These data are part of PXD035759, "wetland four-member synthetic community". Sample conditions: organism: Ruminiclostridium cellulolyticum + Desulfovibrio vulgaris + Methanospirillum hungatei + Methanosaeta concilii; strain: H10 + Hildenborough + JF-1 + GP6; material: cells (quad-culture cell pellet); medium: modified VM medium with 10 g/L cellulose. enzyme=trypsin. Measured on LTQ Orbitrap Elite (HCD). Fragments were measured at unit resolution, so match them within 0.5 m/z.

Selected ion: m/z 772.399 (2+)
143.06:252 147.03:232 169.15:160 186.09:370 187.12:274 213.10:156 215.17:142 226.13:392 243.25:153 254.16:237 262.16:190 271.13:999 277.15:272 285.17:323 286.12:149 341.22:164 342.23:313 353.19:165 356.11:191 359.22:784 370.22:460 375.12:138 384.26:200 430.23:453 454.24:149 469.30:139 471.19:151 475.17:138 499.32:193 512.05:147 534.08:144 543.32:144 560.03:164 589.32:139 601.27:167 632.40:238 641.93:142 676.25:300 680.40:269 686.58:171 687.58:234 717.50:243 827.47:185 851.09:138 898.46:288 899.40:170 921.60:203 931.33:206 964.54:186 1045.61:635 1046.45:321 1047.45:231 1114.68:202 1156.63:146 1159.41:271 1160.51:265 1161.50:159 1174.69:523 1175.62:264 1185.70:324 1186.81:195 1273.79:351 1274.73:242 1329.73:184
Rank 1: [Formyl]-KNVEFAFHLAPDK
Chance of being right: 75%
Alternative assignments: K[Formyl]NVEFAFHLAPDK (confidence 10%)
Source protein: Glucanase (Ccel_0732, B8I7V4)
Protein positions: 162-174
Species: Ruminiclostridium cellulolyticum
Measured neutral mass: 1542.783 Da
Peak labels for the first candidate:
143.06 252 ?
147.03 232 y1
169.15 160 ?
186.09 370 ?
187.12 274 ?
213.10 156 ?
215.17 142 ?
226.13 392 ?
243.25 153 a2
254.16 237 b2-17
262.16 190 y2
271.13 999 b2
277.15 272 ?
285.17 323 ?
286.12 149 ?
341.22 164 ?
342.23 313 a3
353.19 165 b3-17
356.11 191 ?
359.22 784 y3
370.22 460 b3
375.12 138 ?
384.26 200 ?
430.23 453 y4
454.24 149 ?
469.30 139 ?
471.19 151 a4
475.17 138 ?
499.32 193 b4
512.05 147 ?
534.08 144 ?
543.32 144 y5
560.03 164 ?
589.32 139 ?
601.27 167 ?
632.40 238 ?
641.93 142 b11(2+)
676.25 300 ?
680.40 269 y6
686.58 171 ?
687.58 234 ?
717.50 243 b6
827.47 185 y7
851.09 138 ?
898.46 288 y8
899.40 170 y8 13C
921.60 203 ?
931.33 206 ?
964.54 186 ?
1045.61 635 y9
1046.45 321 y9 13C
1047.45 231 ?
1114.68 202 b9
1156.63 146 y10-18
1159.41 271 ?
1160.51 265 ?
1161.50 159 ?
1174.69 523 y10
1175.62 264 y10 13C
1185.70 324 b10
1186.81 195 b10 13C
1273.79 351 y11
1274.73 242 y11 13C
1329.73 184 ?